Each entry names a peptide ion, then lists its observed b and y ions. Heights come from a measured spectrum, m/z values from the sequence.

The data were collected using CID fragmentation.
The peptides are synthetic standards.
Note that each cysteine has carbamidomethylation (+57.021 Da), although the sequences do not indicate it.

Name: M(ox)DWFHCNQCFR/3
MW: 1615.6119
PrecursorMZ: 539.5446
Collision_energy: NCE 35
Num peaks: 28
175.119 20 y(1)
241.613 24 y(3)++
263.070 151 b(2)
305.642 37 y(4)++
322.187 107 y(2)
362.663 16 y(5)++
367.142 24 b(5)++
442.679 83 y(6)++
447.157 47 b(6)++
449.149 258 b(3)
482.218 336 y(3)
504.179 104 b(7)++
511.208 397 y(7)++
568.208 185 b(8)++
584.742 999 y(8)++
596.217 70 b(4)
610.277 94 y(4)
648.223 27 b(9)++
677.782 970 y(9)++
721.757 15 b(10)++
724.320 30 y(5)
733.276 10 b(5)
735.296 564 y(10)++
884.350 84 y(6)
893.307 13 b(6)
1007.350 17 b(7)
1021.409 14 y(7)
1168.478 2 y(8)

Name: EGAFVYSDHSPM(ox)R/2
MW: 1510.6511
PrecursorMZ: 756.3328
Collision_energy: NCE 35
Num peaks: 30
258.108 48 b(3)
322.154 15 y(2)
379.666 3 y(6)++
405.177 80 b(4)
419.207 203 y(3)
423.182 8 y(7)++
504.245 161 b(5)
504.714 161 y(8)++
506.239 283 y(4)
547.233 3 b(10)++
554.248 144 y(9)++
595.759 109 b(11)++
627.782 249 y(10)++
643.298 365 y(5)
663.301 110 y(11)++
667.309 55 b(6)
669.277 1 b(12)++
691.812 202 y(12)++
758.325 7 y(6)
845.357 483 y(7)
869.368 74 b(8)
1006.427 225 b(9)
1008.420 999 y(8)
1093.458 222 b(10)
1107.489 221 y(9)
1190.511 14 b(11)
1254.557 29 y(10)
1325.594 1 y(11)
1337.547 32 b(12)
1382.616 1 y(12)

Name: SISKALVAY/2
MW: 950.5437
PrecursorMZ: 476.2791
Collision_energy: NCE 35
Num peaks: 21
182.081 377 y(1)
201.123 240 b(2)
244.147 1 b(5)++
253.118 318 y(2)
288.155 18 b(3)
300.689 1 b(6)++
350.224 5 b(7)++
352.187 115 y(3)
376.221 4 y(7)++
385.742 87 b(8)++
416.250 20 b(4)
432.763 9 y(8)++
465.271 18 y(4)
487.287 13 b(5)
536.308 12 y(5)
600.372 174 b(6)
664.403 28 y(6)
699.440 440 b(7)
751.435 999 y(7)
770.477 576 b(8)
864.519 1 y(8)

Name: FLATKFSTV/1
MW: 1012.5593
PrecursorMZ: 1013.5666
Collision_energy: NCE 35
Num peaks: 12
306.166 1 y(3)
332.197 29 b(3)
433.245 165 b(4)
453.234 9 y(4)
561.340 253 b(5)
581.329 188 y(5)
682.377 297 y(6)
708.408 999 b(6)
753.414 239 y(7)
795.440 592 b(7)
866.498 15 y(8)
896.488 888 b(8)

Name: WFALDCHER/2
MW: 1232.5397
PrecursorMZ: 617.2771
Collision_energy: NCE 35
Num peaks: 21
175.119 13 y(1)
301.129 6 y(4)++
304.162 62 y(2)
334.155 221 b(2)
358.643 22 y(5)++
405.192 282 b(3)
415.185 26 y(6)++
441.220 64 y(3)
450.703 341 y(7)++
518.276 72 b(4)
524.237 211 y(8)++
530.221 4 b(8)++
601.251 265 y(4)
633.303 56 b(5)
716.278 464 y(5)
793.334 7 b(6)
829.362 404 y(6)
900.399 999 y(7)
930.393 46 b(7)
1047.468 62 y(8)
1059.435 46 b(8)

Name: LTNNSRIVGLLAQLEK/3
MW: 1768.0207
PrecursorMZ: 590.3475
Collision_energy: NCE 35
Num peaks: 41
195.123 8 y(3)++
215.139 67 b(2)
259.153 13 y(4)++
276.155 54 y(2)
294.671 11 y(5)++
329.182 34 b(3)
343.683 18 b(6)++
351.213 42 y(6)++
389.239 111 y(3)
400.225 85 b(7)++
443.225 46 b(4)
449.759 187 b(8)++
478.270 134 b(9)++
485.800 116 y(9)++
517.298 251 y(4)
530.257 73 b(5)
534.812 400 b(10)++
542.342 77 y(10)++
588.335 3 y(5)
591.354 2 b(11)++
620.393 34 y(11)++
626.872 107 b(12)++
663.909 127 y(12)++
686.358 100 b(6)
690.902 69 b(13)++
701.419 305 y(6)
720.930 131 y(13)++
747.444 192 b(14)++
777.952 999 y(14)++
799.442 91 b(7)
811.965 184 b(15)++
814.503 58 y(7)
828.476 287 y(15)++
871.525 448 y(8)
898.510 43 b(8)
955.532 72 b(9)
970.593 130 y(9)
1068.616 61 b(10)
1083.677 7 y(10)
1181.700 9 b(11)
1326.810 3 y(12)

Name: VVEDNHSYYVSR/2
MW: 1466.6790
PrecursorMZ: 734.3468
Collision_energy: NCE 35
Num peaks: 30
262.151 104 y(2)
328.187 21 b(3)
347.661 1 b(6)++
361.219 112 y(3)
391.177 1 b(7)++
443.214 42 b(4)
456.222 95 y(7)++
472.709 4 b(8)++
513.244 2 y(8)++
524.283 344 y(4)
554.241 27 b(9)++
557.257 40 b(5)
570.757 313 y(9)++
603.775 5 b(10)++
635.278 955 y(10)++
647.291 11 b(11)++
684.813 537 y(11)++
687.346 395 y(5)
694.315 281 b(6)
774.378 999 y(6)
781.348 119 b(7)
911.437 497 y(7)
944.411 111 b(8)
1025.480 262 y(8)
1107.474 113 b(9)
1140.507 214 y(9)
1206.543 129 b(10)
1269.549 315 y(10)
1293.575 30 b(11)
1368.618 8 y(11)

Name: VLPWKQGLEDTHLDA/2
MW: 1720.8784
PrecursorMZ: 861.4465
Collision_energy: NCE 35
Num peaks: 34
310.213 1 b(3)
318.166 2 y(3)
400.675 1 y(7)++
405.237 3 b(7)++
455.225 17 y(4)
457.217 1 y(8)++
496.292 4 b(4)
526.300 1 b(9)++
549.757 1 y(10)++
556.273 50 y(5)
613.804 6 y(11)++
624.387 5 b(5)
634.338 1 b(11)++
671.299 26 y(6)
702.867 64 b(12)++
706.844 8 y(12)++
752.445 29 b(6)
755.370 999 y(13)++
759.409 100 b(13)++
800.342 23 y(7)
809.467 5 b(7)
811.912 35 y(14)++
816.923 153 b(14)++
913.426 7 y(8)
922.551 17 b(8)
970.448 49 y(9)
1051.594 17 b(9)
1098.506 31 y(10)
1166.620 57 b(10)
1226.601 40 y(11)
1267.668 13 b(11)
1404.727 3 b(12)
1412.680 7 y(12)
1509.733 33 y(13)

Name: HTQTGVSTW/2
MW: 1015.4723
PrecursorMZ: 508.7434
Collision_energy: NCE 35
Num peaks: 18
205.097 293 y(1)
239.114 4 b(2)
263.124 1 b(5)++
306.145 110 y(2)
312.659 8 b(6)++
356.175 2 b(7)++
367.172 21 b(3)
393.177 642 y(3)
406.698 14 b(8)++
468.220 35 b(4)
525.242 14 b(5)
549.267 24 y(5)
624.310 999 b(6)
650.314 30 y(6)
711.342 126 b(7)
778.373 2 y(7)
812.390 358 b(8)
879.421 1 y(8)

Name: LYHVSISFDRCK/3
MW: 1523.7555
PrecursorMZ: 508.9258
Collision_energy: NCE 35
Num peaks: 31
147.113 3 y(1)
232.126 47 y(3)++
257.145 1 b(4)++
277.155 70 b(2)
289.639 4 y(4)++
300.661 2 b(5)++
307.143 3 y(2)
357.203 1 b(6)++
363.174 19 y(5)++
400.719 6 b(7)++
406.690 68 y(6)++
414.214 118 b(3)
463.232 51 y(7)++
463.245 51 y(3)
474.253 2 b(8)++
513.282 5 b(4)
556.282 297 y(9)++
578.271 23 y(4)
600.314 13 b(5)
624.811 999 y(10)++
689.832 10 b(11)++
706.343 143 y(11)++
713.398 10 b(6)
725.340 31 y(5)
800.430 9 b(7)
812.372 37 y(6)
925.456 1 y(7)
1012.488 28 y(8)
1062.526 9 b(9)
1111.556 3 y(9)
1218.627 1 b(10)

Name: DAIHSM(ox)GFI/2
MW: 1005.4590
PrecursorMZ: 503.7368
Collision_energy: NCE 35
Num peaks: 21
187.071 38 b(2)
219.111 17 b(4)++
279.170 135 y(2)
300.155 28 b(3)
336.145 88 b(6)++
336.192 88 y(3)
354.163 6 y(6)++
364.655 14 b(7)++
410.705 29 y(7)++
437.214 106 b(4)
438.189 999 b(8)++
446.223 73 y(8)++
483.227 22 y(4)
524.246 13 b(5)
570.259 48 y(5)
671.282 225 b(6)
707.318 102 y(6)
728.303 228 b(7)
820.402 84 y(7)
875.372 803 b(8)
891.439 2 y(8)

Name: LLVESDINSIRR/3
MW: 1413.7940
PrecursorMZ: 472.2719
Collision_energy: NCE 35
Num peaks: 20
175.119 1 y(1)
222.656 1 y(3)++
227.175 119 b(2)
266.172 1 y(4)++
323.193 2 y(5)++
326.244 17 b(3)
331.220 1 y(2)
379.735 14 y(6)++
437.249 9 y(7)++
444.304 2 y(3)
455.286 11 b(4)
480.765 33 y(8)++
542.318 2 b(5)
545.286 136 y(9)++
594.820 999 y(10)++
645.379 3 y(5)
651.362 54 y(11)++
657.345 4 b(6)
758.463 3 y(6)
770.429 1 b(7)